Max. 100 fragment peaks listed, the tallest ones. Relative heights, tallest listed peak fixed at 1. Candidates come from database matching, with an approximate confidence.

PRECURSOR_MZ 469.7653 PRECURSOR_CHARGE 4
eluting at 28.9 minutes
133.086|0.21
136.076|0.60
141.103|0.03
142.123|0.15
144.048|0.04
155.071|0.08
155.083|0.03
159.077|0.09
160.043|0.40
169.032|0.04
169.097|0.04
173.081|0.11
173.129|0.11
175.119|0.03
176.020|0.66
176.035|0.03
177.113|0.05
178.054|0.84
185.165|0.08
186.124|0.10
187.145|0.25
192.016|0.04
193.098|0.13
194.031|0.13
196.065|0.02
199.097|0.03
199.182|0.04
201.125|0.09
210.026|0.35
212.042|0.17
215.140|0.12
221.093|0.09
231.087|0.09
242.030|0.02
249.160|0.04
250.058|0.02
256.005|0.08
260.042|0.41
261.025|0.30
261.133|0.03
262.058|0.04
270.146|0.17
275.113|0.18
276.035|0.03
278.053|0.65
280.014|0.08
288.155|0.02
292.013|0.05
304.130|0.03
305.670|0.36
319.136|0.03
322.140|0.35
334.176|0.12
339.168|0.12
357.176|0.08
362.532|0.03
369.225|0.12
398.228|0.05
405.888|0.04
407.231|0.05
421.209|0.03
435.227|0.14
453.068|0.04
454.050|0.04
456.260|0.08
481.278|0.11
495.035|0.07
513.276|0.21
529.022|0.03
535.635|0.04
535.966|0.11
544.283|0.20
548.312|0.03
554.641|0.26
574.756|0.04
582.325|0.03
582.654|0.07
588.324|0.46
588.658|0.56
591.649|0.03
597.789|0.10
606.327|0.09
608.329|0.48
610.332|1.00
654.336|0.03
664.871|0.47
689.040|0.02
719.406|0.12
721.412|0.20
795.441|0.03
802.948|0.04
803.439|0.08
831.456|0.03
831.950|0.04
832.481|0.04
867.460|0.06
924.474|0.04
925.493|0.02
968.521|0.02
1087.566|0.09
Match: ITGYIIKYEK(cam)PGSPPR (good, 90%)
Molecular formula: C87H138N22O24
Precursor error: +3.5 ppm
Organism: Homo sapiens
Order not fixed by the main ion series: G3-Y4, Y8-E9
Fragment ions:
y6: 610.332
imm. Y: 136.076
y15+++ M+1: 588.658
y10++: 608.329
y11++: 664.871
y15+++: 588.324
y6++: 305.670
internal TGY: 322.140
y14+++: 554.641
a2: 187.145
y5: 513.276
y12++: 721.412
y9++: 544.283
b4: 435.227
internal GYI: 334.176
b2: 215.140
y3: 369.225
internal PGSP: 339.168
y12+++: 481.278
y9: 1087.566
internal KYEK(cam): 606.327
y4: 456.260
a4: 407.231
y7++: 398.228
y10+++: 405.888
b14++: 802.948
b14+++: 535.635
internal KYE: 421.209
internal TGY-H2O: 304.130
b5: 548.312
y7: 795.441
y1: 175.119
y14++: 831.456

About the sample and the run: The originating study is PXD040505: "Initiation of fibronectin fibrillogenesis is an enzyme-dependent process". Sample origin: Homo sapiens. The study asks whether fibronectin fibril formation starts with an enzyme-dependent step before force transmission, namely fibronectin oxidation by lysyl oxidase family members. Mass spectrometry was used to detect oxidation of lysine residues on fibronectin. Proteins reduced with DTT, alkylated with iodoacetamide, trypsin digested in solution or in gel; C18 desalting; reverse-phase nanoLC on a Reprosil capillary; Q Exactive Plus or HF, positive mode, top 10 or top 18 HCD; MaxQuant or Andromeda search with lysine oxidation as a variable modification. The peptides come from proteins digested with trypsin. Fragmentation type: HCD.